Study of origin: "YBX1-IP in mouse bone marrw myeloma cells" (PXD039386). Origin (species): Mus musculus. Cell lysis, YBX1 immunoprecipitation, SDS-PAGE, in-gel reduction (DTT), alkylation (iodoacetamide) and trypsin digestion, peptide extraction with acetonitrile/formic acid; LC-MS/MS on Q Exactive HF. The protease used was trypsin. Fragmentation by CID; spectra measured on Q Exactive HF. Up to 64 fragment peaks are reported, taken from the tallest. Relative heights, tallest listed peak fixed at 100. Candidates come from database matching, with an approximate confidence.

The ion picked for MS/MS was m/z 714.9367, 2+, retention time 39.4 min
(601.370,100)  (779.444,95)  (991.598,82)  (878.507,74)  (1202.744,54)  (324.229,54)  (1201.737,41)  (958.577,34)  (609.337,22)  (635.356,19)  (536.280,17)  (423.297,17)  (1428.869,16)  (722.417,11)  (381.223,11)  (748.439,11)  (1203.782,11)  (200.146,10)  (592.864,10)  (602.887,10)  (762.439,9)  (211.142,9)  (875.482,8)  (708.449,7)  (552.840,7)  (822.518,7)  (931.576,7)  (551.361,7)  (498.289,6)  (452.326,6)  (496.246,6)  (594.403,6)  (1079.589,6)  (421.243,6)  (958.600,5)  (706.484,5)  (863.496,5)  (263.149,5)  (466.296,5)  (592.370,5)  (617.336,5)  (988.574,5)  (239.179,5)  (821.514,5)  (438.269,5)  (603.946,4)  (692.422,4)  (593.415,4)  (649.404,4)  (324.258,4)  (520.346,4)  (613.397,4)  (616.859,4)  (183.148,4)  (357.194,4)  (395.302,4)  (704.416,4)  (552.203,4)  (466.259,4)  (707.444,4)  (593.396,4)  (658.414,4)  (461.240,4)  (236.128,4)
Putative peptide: [Carbamidomethyl]-GIPILVGLLDHPK (55%)
Observed mass: 1427.859 Da
Peak assignments:
(601.370,100)[y11++]  (779.444,95)[y7]  (991.598,82)[y9]  (878.507,74)[y8]  (1202.744,54)[y11 iso1]  (324.229,54)[IPI internal]  (1201.737,41)[y11]  (958.577,34)[unassigned]  (609.337,22)[y5]  (635.356,19)[unassigned]  (536.280,17)[unassigned]  (423.297,17)[PILV internal]  (1428.869,16)[unassigned]  (722.417,11)[y6]  (381.223,11)[y3]  (748.439,11)[unassigned]  (1203.782,11)[unassigned]  (200.146,10)[unassigned]  (592.864,10)[y11-NH3++]  (602.887,10)[unassigned]  (762.439,9)[unassigned]  (211.142,9)[IP internal]  (875.482,8)[unassigned]  (708.449,7)[unassigned]  (552.840,7)[y10++]  (822.518,7)[unassigned]  (931.576,7)[unassigned]  (551.361,7)[b5]  (498.289,6)[unassigned]  (452.326,6)[unassigned]  (496.246,6)[y4]  (594.403,6)[unassigned]  (1079.589,6)[unassigned]  (421.243,6)[unassigned]  (958.600,5)[unassigned]  (706.484,5)[unassigned]  (863.496,5)[unassigned]  (263.149,5)[unassigned]  (466.296,5)[unassigned]  (592.370,5)[y11-H2O++]  (617.336,5)[unassigned]  (988.574,5)[unassigned]  (239.179,5)[unassigned]  (821.514,5)[unassigned]  (438.269,5)[b4]  (603.946,4)[unassigned]  (692.422,4)[unassigned]  (593.415,4)[unassigned]  (649.404,4)[y12-NH3++]  (324.258,4)[unassigned]  (520.346,4)[unassigned]  (613.397,4)[unassigned]  (616.859,4)[unassigned]  (183.148,4)[IP-CO internal]  (357.194,4)[unassigned]  (395.302,4)[unassigned]  (704.416,4)[y6-H2O]  (552.203,4)[unassigned]  (466.259,4)[unassigned]  (707.444,4)[b7]  (593.396,4)[unassigned]  (658.414,4)[unassigned]  (461.240,4)[unassigned]  (236.128,4)[unassigned]